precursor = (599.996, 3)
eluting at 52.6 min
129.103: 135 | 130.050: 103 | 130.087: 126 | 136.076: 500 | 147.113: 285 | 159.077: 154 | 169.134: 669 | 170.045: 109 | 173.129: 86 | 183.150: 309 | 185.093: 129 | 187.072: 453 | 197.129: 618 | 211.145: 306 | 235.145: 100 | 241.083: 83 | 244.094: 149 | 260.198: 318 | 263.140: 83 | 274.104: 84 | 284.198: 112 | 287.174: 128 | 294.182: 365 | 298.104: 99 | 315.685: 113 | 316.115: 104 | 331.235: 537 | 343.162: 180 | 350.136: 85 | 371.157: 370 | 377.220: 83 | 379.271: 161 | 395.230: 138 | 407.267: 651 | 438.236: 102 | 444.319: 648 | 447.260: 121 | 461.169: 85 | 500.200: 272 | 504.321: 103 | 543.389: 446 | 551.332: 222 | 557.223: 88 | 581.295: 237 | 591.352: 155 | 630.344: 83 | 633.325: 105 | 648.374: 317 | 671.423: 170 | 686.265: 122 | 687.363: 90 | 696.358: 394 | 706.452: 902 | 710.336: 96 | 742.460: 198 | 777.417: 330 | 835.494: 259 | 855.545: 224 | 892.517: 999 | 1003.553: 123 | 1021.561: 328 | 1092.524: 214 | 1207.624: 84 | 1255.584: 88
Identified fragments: 147.11 is y1, 260.20 is y2, 331.24 is y3, 444.32 is y4, 543.39 is y5, 706.45 is y6, 835.49 is y7, 892.52 is y8, 1021.56 is y9, 1207.62 is y11, 696.36 is y13^2, 197.13 is b2, 294.18 is b3, 407.27 is b4, 504.32 is b5, 591.35 is b6, 648.37 is b7, 777.42 is b8, 1092.52 is b11, 1255.58 is b12, 129.10 is y1-H2O, 130.09 is y1-NH3, 1003.55 is y9-H2O, 169.13 is a2, 379.27 is a4, 159.08 is int. GE-CO, 183.15 is int. PL-CO, 185.09 is int. PS, 187.07 is int. GE, 211.15 is int. PL, 235.15 is int. YV-CO, 263.14 is int. YV, 274.10 is int. SGE, 284.20 is int. VLA, 298.10 is int. GEE-H2O, 316.12 is int. GEE, 350.14 is int. GEY, 371.16 is int. PSGE, 395.23 is int. PLPS, 447.26 is int. YVLA, 500.20 is int. PSGEE, 557.22 is int. PSGEEG, 581.30 is int. PLPSGE, 136.08 is Y immonium
Peptide call: PVPLPSGEEGEYVLALK - 99%
Mods: none
Theoretical neutral mass: 1796.9560 Da
Cleavages seen: 15 of 16
Source protein: DNA-directed RNA polymerase III subunit RPC7-like (POLR3GL, Q9BT43)
Protein positions: 48-64
Species: Homo sapiens
Neutral mass: 1796.966 Da

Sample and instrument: Source species: Homo sapiens. For digestion, trypsin was used. The experiment used HCD for fragmentation.